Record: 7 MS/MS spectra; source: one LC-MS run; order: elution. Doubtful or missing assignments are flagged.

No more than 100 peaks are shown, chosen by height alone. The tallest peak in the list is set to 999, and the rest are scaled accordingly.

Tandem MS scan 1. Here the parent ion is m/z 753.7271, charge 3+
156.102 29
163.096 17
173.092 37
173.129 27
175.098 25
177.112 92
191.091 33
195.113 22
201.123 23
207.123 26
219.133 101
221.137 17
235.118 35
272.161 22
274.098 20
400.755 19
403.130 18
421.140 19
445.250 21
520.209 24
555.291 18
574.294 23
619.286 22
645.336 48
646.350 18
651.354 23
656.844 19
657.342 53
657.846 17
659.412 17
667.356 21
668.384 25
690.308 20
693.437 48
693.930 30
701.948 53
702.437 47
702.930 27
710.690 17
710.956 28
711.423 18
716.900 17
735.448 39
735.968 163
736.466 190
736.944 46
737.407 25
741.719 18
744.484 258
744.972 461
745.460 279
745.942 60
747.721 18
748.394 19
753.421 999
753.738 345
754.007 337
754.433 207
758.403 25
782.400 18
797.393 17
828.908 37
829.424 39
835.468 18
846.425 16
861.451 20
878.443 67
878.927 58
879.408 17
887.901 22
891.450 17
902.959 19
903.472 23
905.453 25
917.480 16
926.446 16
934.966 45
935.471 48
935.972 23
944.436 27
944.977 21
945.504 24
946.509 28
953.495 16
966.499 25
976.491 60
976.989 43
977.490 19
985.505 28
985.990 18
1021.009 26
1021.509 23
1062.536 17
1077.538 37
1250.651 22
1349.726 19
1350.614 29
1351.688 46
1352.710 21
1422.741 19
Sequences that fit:
  GSEM(ox)VVAGKLQDRGPDVLTATV (90%)
Modified residues: oxidation on M4 | Neutral mass: 2258.159 Da
Identified fragments: 219.133 [y2] | 421.140 [b4] | 520.209 [b5] | 619.286 [b6] | 690.308 [b7] | 828.908 [b16^2] | 878.443 [b17^2] | 934.966 [b18^2] | 985.505 [b19^2] | 1021.009 [b20^2] | 201.123 [y2-H2O] | 272.161 [y3-H2O] | 403.130 [b4-H2O] | 976.491 [b19-H2O^2] | 1062.536 [b21-H2O^2] | 747.721 [parent-H2O^3] | 935.471 [b18^2 13C] | 935.972 [b18^2 13C2] | 976.989 [b19-H2O^2 13C] | 977.490 [b19-H2O^2 13C2] | 1021.509 [b20^2 13C]

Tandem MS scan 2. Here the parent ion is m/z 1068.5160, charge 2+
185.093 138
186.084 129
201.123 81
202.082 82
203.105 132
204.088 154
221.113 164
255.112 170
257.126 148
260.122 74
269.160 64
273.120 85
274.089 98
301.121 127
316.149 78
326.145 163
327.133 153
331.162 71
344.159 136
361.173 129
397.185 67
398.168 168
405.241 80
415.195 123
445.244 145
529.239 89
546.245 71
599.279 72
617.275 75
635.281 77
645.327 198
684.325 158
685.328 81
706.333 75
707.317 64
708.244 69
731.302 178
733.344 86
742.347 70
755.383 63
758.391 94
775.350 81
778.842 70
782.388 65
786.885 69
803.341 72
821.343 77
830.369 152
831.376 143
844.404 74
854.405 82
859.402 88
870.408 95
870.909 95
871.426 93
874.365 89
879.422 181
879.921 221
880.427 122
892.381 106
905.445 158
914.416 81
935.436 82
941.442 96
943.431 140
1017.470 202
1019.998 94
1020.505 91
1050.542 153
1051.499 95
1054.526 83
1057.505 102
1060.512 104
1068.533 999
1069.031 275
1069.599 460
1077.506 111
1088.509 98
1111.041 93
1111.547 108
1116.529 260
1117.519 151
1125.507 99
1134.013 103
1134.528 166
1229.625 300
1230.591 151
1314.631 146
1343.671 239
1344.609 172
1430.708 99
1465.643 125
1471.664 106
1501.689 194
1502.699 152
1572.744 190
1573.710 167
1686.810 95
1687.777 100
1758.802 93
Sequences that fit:
  GTKPAGGDFGEVLNSAANASATT (90%)
Modified residues: none | Neutral mass: 2135.017 Da
Identified fragments: 221.113 [y2] | 706.333 [y8] | 684.325 [b8] | 1017.470 [b11] | 1116.529 [b12] | 1229.625 [b13] | 1343.671 [b14] | 1430.708 [b15] | 1572.744 [b17] | 786.885 [b17^2] | 1686.810 [b18] | 879.422 [b19^2] | 203.105 [y2-H2O] | 361.173 [y4-H2O] | 546.245 [y6-H2O] | 775.350 [y9-H2O] | 1230.591 [y13-H2O] | 269.160 [b3-H2O] | 870.408 [b10-H2O] | 742.347 [b16-H2O^2] | 914.416 [b20-NH3^2] | 257.126 [AAN internal] | 260.122 [SAT internal] | 273.120 [NSA internal] | 331.162 [ASAT internal] | 398.168 [PAGGD internal] | 685.328 [b8 13C] | 879.921 [b19^2 13C] | 880.427 [b19^2 13C2]

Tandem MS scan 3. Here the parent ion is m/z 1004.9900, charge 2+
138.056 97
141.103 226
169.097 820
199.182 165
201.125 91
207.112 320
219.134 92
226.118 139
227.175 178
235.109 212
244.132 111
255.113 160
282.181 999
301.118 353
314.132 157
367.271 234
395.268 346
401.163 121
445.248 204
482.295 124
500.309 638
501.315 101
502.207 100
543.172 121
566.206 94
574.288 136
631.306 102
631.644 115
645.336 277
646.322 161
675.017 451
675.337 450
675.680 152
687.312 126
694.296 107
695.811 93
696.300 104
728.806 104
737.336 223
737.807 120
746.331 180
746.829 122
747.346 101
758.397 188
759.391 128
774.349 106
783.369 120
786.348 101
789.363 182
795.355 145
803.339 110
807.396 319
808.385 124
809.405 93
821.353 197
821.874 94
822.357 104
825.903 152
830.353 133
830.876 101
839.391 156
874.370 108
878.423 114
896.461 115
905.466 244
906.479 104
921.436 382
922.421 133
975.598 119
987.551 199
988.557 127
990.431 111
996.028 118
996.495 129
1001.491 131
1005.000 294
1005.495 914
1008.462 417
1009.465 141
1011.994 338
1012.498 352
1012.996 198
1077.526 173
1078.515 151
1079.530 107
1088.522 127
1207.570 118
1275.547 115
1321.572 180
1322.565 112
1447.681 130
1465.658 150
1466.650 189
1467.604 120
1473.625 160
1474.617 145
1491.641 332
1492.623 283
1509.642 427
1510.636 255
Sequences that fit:
  SFSDEKLNSPTDSTPALLS (99%)
Modified residues: none | Neutral mass: 2007.965 Da
Identified fragments: 219.134 [y2] | 500.309 [y5] | 235.109 [b2] | 566.206 [b5] | 694.296 [b6] | 807.396 [b7] | 921.436 [b8] | 1008.462 [b9] | 1321.572 [b12] | 1509.642 [b14] | 839.391 [b16^2] | 201.125 [y2-H2O] | 482.295 [y5-H2O] | 789.363 [b7-H2O] | 695.811 [b13-H2O^2] | 696.300 [b13-NH3^2] | 1491.641 [b14-H2O] | 1492.623 [b14-NH3] | 746.331 [b14-H2O^2] | 795.355 [b15-NH3^2] | 830.876 [b16-NH3^2] | 207.112 [a2] | 996.495 [parent-NH3^2] | 282.181 [PAL internal] | 395.268 [PALL internal] | 501.315 [y5 13C] | 746.829 [b14-H2O^2 13C] | 1009.465 [b9 13C] | 1322.565 [b12 13C] | 1510.636 [b14 13C]

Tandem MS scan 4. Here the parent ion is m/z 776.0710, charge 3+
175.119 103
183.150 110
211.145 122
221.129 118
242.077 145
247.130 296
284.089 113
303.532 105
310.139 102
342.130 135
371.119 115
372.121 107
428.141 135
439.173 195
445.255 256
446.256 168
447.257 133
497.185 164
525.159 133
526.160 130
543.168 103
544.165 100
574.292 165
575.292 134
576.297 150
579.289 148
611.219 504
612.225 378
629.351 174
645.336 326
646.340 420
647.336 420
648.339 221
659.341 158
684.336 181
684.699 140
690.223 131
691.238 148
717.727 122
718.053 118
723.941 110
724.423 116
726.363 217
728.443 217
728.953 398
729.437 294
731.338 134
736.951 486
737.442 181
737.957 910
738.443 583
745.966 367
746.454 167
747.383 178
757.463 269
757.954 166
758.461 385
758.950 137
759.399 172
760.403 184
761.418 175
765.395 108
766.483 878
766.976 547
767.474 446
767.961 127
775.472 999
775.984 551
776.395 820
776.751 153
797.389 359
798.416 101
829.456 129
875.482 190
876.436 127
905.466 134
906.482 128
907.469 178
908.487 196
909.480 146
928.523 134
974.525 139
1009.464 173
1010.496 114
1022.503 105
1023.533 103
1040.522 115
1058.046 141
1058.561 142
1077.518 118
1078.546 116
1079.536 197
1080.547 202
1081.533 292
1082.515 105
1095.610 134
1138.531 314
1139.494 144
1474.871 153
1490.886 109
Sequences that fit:
  LDVNHFAPDELTVKTKDGVVE (99%)
Modified residues: none | Neutral mass: 2325.191 Da
Identified fragments: 247.130 [y2] | 646.340 [y6] | 747.383 [y7] | 875.482 [y8] | 765.395 [y14^2] | 579.289 [b5] | 726.363 [b6] | 797.389 [b7] | 1009.464 [b9] | 1138.531 [b10] | 1040.522 [b19^2] | 1058.561 [y10-NH3] | 876.436 [b8-H2O]

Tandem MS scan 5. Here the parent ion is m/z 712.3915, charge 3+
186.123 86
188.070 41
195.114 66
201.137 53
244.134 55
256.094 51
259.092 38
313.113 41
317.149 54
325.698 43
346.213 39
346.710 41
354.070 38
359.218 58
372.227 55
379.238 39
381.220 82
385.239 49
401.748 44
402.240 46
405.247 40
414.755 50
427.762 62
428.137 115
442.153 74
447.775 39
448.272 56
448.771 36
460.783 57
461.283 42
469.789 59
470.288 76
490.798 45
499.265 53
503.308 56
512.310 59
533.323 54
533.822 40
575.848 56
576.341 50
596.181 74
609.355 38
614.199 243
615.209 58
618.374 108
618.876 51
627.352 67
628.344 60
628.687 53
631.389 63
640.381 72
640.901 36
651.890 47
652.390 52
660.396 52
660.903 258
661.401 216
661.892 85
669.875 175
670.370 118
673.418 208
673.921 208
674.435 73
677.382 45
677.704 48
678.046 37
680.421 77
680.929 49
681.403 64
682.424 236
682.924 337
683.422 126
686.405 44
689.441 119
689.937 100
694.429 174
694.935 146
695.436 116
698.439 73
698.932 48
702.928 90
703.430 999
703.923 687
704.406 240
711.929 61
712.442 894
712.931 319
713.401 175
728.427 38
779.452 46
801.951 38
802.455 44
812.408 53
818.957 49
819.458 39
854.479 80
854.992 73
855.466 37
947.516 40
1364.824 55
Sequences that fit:
  (ac)-AEGKAGGAAGLFAKQVQKKFS (90%)
Modified residues: acetylation on the N-terminus | Neutral mass: 2134.153 Da
Identified fragments: 381.220 [y3] | 818.957 [y16^2] | 854.479 [y17^2] | 819.458 [y16^2 13C]

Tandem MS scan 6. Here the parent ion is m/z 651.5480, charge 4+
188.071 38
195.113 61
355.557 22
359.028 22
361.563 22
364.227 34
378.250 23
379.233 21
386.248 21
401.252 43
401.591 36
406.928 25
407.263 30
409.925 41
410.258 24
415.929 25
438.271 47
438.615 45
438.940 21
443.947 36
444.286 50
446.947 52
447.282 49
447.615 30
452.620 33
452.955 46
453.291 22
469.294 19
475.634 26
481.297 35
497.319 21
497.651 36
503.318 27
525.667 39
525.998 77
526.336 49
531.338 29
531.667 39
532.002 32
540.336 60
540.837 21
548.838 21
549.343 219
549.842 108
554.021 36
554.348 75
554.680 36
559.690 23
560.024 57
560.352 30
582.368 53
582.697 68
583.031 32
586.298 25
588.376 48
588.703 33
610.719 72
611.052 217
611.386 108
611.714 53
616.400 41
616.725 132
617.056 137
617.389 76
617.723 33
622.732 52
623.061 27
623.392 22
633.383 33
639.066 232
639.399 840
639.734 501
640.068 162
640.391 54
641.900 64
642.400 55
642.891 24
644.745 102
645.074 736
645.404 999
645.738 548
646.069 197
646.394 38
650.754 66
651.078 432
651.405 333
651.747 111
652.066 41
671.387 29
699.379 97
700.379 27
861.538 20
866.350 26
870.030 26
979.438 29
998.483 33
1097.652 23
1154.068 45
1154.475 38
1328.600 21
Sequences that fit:
  SLDRNLPSDSQDLGQHGLEEDFM (60%)
Neutral mass: 2602.163 Da
Identified fragments: 586.298 [b5] | 699.379 [b6] | 998.483 [b9] | 1328.600 [b12] | 700.379 [b6 13C]

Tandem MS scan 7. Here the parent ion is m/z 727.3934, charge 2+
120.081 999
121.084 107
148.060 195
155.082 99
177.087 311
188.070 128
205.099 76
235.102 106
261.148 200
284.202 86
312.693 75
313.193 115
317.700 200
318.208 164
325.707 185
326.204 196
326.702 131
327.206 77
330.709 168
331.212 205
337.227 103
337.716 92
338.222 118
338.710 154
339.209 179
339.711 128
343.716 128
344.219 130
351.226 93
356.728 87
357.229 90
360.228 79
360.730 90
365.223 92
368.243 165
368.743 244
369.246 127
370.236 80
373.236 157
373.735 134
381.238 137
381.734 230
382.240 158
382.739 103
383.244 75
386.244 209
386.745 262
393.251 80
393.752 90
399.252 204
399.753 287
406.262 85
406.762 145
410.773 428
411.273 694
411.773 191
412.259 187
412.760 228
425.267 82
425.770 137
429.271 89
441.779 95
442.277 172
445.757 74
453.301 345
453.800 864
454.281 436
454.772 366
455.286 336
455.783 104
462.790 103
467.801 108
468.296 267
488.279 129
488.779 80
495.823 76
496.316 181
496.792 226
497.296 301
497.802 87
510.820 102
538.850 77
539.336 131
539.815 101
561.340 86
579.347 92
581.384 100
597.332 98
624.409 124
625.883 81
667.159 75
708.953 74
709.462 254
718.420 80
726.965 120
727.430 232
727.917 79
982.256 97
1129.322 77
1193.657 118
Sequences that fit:
  PGPLTLKEVEELE (90%)
Modified residues: none | Neutral mass: 1452.772 Da
Identified fragments: 148.060 [y1] | 261.148 [y2] | 155.082 [b2] | 365.223 [b4] | 579.347 [b6] | 1193.657 [b11] | 597.332 [b11^2] | 561.340 [b6-H2O] | 337.227 [a4]

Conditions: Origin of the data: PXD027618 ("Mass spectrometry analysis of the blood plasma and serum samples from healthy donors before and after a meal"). Biological source: Homo sapiens. Healthy donors gave serum before a meal and 3, 5, 7 and 9 h after a meal to follow how microbiota-derived (non-human) peptides in the bloodstream change over time after food intake. Serum peptidomes were searched against a combined human and human-microbiota protein database. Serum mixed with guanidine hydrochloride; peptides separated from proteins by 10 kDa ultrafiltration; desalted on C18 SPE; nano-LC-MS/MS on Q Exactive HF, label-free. Recorded for this sample: material: blood serum; clinical group: healthy; extract: endogenous peptides (below 10 kDa ultrafiltrate, C18 desalted). The workflow contained no protease digestion step. Run on Q Exactive HF.